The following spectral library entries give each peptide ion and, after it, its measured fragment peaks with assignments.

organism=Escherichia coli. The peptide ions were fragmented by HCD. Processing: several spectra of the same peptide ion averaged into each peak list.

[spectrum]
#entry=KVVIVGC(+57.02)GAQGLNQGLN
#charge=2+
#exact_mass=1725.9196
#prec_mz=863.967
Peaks
(1527.796,16.5)
(1332.679,21.4)
(1296.711,29.3) "b13"
(1202.632,24.4)
(1182.668,44.6) "b12"
(1074.570,36.8)
(1069.584,21.4) "b11"
(1046.501,100.0)
(1012.561,38.3) "b10"
(942.536,12.4)
(923.476,19.4)
(888.493,44.7)
(884.503,26.3) "b9"
(855.954,20.4)
(801.462,20.3)
(764.400,46.1)
(756.445,17.8) "b7"
(741.408,47.4)
(730.426,27.8)
(712.890,13.5) "b14 2+"
(545.266,22.5) "y5"
(539.392,72.2) "b5"
(511.398,26.9) "a5"
(454.230,23.9)
(440.323,54.0) "b4"
(431.225,23.6) "y4"
(414.202,13.5) "y4-NH3"
(412.329,20.9) "a4"
(396.188,21.6)
(343.198,11.8)
(327.239,44.7) "b3"
(326.171,23.4)
(309.229,14.9) "b3-H2O"
(303.175,25.4)
(300.130,33.6) "int(NQG)"
(299.244,15.5) "a3"
(299.172,23.9) "int(QGL)"
(286.142,19.8) "y3-NH3"
(283.104,13.6)
(249.098,18.3)
(246.145,26.2) "y2"
(243.109,55.6)
(242.150,32.1)
(229.118,29.4) "y2-NH3"
(228.135,37.8) "y2-H2O"
(226.083,18.4)
(217.082,14.4)
(201.124,28.0)
(200.140,38.7)
(199.145,16.3)
(197.165,17.1)
(197.128,24.6)
(187.072,12.6)
(186.088,14.4)
(185.165,17.4)
(183.149,48.4)
(183.113,18.2)
(175.119,47.3)
(171.113,20.7)
(169.134,26.2)
(143.118,21.7)
(133.061,98.0) "y1"
(129.102,99.4)
(120.081,29.8)
Estimated probability: 99%

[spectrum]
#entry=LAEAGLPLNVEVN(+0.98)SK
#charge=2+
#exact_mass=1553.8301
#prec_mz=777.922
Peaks
(1000.533,68.8) "y9"
(818.369,14.3)
(790.395,14.1) "y7"
(767.387,24.2)
(553.298,35.3) "int(PLNVE)"
(510.292,14.2)
(448.237,20.6) "y4"
(424.258,32.7) "int(PLNV)"
(414.234,21.2)
(397.209,15.3)
(396.261,22.5)
(371.192,16.5) "int(EAGL)"
(368.198,13.6)
(353.182,19.5)
(349.171,32.3) "y3"
(348.191,21.2)
(343.159,13.8) "int(NVE)"
(340.187,19.5)
(329.146,13.4) "int(AEAG)"
(326.171,15.0)
(325.186,100.0) "int(PLN)"
(314.171,31.1) "b3"
(272.124,17.3) "int(AEA)"
(258.108,28.0) "int(EAG)"
(253.190,13.3)
(243.109,17.2)
(242.150,40.7) "int(AGL)"
(240.098,26.0) "int(EAG-H2O)"
(234.145,58.6) "y2"
(228.135,14.9)
(227.102,27.3)
(225.196,14.2)
(216.135,13.9) "y2-H2O"
(214.119,25.3)
(213.087,14.9)
(212.104,33.9)
(205.098,17.5)
(204.134,17.6)
(201.123,17.5)
(200.103,13.9)
(197.128,29.5)
(186.087,17.2)
(185.128,87.7) "b2"
(183.149,41.5)
(183.076,30.6)
(175.119,69.9)
(173.092,16.2)
(171.113,28.9)
(169.134,14.7)
(159.092,40.6)
(157.134,79.3) "a2"
(155.081,15.7)
(152.057,15.0)
(147.113,31.9) "y1"
(143.118,49.8)
(136.076,78.9)
(136.062,23.4)
(130.086,24.1) "y1-NH3"
(130.065,14.3)
(129.102,57.7) "y1-H2O"
(129.066,19.4)
(120.081,39.1)
(112.050,15.1)
(110.072,44.2)
Estimated probability: 98%